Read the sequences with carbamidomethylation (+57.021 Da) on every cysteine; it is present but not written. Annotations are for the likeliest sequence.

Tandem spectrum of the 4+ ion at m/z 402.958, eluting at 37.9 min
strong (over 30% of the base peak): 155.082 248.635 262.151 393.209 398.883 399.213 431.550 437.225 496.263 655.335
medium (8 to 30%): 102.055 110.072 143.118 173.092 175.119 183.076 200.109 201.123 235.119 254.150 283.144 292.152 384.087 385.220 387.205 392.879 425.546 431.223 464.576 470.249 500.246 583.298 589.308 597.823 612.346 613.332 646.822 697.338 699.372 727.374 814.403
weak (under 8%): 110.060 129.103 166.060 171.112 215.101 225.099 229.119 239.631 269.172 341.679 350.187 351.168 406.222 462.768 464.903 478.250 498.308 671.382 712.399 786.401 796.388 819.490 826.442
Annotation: 175.119 = y1, 262.151 = y2, 399.213 = y3, 200.109 = y3²⁺, 496.263 = y4, 248.635 = y4²⁺, 583.298 = y5, 292.152 = y5²⁺, 697.338 = y6, 597.823 = y10²⁺, 398.883 = y10³⁺, 655.335 = y11²⁺, 437.225 = y11³⁺, 470.249 = y12³⁺, 478.250 = y4-H2O, 239.631 = y4-H2O²⁺, 283.144 = y5-H2O²⁺, 589.308 = y10-NH3²⁺, 646.822 = y11-NH3²⁺, 183.076 = b2-H2O, 102.055 = a1, 173.092 = a2, 143.118 = internal AV-CO, 171.112 = internal AV, 201.123 = internal DL-CO, 215.101 = internal VD, 225.099 = internal HS, 229.119 = internal DL, 235.119 = internal PH, 385.220 = internal DLR, 498.308 = internal LRDL, 500.246 = internal DLRD, 110.072 = imm(H)
ID: EAVDLRDLNSPHSR
Estimated confidence: 99%
Other candidates: n/a

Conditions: The origin of the sample is Homo sapiens. Recorded for this sample: method: Q Exactive, LC-MS/MS. The peptides come from proteins digested with trypsin. Fragmented using HCD.